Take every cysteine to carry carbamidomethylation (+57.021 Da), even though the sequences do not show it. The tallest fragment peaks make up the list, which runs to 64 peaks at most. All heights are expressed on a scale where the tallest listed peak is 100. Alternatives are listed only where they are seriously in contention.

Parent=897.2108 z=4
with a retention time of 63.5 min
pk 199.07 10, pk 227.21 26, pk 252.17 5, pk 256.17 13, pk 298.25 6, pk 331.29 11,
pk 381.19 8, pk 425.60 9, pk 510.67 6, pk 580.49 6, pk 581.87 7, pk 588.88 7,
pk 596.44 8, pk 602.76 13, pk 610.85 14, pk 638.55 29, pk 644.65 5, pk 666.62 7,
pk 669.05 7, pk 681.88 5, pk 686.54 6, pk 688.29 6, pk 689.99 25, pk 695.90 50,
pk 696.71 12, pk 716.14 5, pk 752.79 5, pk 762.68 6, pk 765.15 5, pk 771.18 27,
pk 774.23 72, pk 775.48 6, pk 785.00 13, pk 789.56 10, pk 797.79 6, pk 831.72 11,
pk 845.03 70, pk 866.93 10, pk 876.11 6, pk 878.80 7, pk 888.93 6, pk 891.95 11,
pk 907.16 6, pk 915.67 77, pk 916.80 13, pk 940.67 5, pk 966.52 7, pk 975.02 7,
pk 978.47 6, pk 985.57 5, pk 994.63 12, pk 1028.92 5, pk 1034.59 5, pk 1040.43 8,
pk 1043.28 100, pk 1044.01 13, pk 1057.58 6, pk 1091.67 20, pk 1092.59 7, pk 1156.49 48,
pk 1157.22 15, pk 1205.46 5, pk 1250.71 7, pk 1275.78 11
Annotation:
774.23  y(15)^2+
831.72  y(16)^2+
866.93  y(17)^2+
915.67  y(18)^2+
610.85  y(18)^3+
644.65  y(19)^3+
994.63  y(20)^2+
1043.28  y(21)^2+
695.90  y(21)^3+
1156.49  y(23)^2+
771.18  y(23)^3+
331.29  b(4)
1091.67  b(12)
1275.78  b(14)
638.55  b(14)^2+ or y(19)-18^3+
1092.59  b(12) M+1
Possible sequences: {"ATGTPSPVPDPALAPEPGTPADPTASPPTRRPPGEIA": 0.90}
Monoisotopic mass: 3584.8111 Da; Source protein: General stress protein 17M-like domain-containing protein (KEC54_04070, A0AAX3WH18); Residues: 202-238; Taxon: Methylorubrum extorquens; Measured neutral mass: 3584.814 Da

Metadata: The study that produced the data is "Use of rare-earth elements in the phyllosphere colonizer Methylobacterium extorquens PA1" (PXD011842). The specimen is from Methylorubrum extorquens PA1. Experimental condition: strain: PA1; material: bacterial cells; setting: in planta (Arabidopsis thaliana phyllosphere). Protein digestion was performed with trypsin. For these measurements the instrument was Orbitrap Fusion and fragmentation was done by HCD. The fragment scans are low resolution (about ±0.5 m/z).